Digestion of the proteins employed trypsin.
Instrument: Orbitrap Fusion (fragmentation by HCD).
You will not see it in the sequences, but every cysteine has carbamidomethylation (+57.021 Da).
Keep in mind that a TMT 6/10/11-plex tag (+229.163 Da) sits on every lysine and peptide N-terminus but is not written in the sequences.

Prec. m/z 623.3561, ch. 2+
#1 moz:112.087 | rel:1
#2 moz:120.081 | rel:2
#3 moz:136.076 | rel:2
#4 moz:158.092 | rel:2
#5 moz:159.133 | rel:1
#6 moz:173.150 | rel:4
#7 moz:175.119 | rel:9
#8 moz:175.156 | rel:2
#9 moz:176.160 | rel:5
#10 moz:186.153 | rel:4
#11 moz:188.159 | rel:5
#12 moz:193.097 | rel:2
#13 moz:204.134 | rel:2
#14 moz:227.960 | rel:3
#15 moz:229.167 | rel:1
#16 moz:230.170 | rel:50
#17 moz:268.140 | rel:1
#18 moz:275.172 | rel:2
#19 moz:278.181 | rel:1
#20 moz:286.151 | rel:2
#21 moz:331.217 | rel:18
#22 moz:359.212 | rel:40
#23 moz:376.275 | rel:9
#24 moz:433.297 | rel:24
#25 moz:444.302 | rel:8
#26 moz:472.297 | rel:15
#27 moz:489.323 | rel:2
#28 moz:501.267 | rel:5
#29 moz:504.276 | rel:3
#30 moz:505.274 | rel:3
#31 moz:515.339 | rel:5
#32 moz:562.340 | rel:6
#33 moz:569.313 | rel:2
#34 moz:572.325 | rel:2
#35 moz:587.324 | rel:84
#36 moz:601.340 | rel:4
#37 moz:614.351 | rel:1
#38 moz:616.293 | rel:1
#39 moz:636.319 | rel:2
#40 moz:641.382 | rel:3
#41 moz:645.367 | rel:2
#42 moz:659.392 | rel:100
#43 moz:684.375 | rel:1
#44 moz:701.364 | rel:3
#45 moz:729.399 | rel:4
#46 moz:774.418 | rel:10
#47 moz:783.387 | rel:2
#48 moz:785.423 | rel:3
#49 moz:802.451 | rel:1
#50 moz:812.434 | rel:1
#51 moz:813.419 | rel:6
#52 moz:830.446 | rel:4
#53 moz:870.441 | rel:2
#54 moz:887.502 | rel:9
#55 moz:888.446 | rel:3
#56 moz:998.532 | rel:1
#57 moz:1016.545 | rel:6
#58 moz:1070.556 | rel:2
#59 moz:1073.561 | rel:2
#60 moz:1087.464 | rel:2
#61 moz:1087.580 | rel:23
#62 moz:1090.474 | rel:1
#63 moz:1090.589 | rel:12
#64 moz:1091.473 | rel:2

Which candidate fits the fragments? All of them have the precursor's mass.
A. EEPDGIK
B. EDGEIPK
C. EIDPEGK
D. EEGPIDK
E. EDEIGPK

C; EIDPEGK.

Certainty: 99%
Fragment ions:
230.170,whole tag
331.217,a1
359.212,b1
376.275,y1
433.297,y2
444.302,a2
472.297,b2
562.340,y3
569.313,b3-H2O
587.324,b3
614.351,precursor-H2O 2+
641.382,y4-H2O
659.392,y4
684.375,b4
774.418,y5
785.423,a5
813.419,b5
870.441,b6
887.502,y6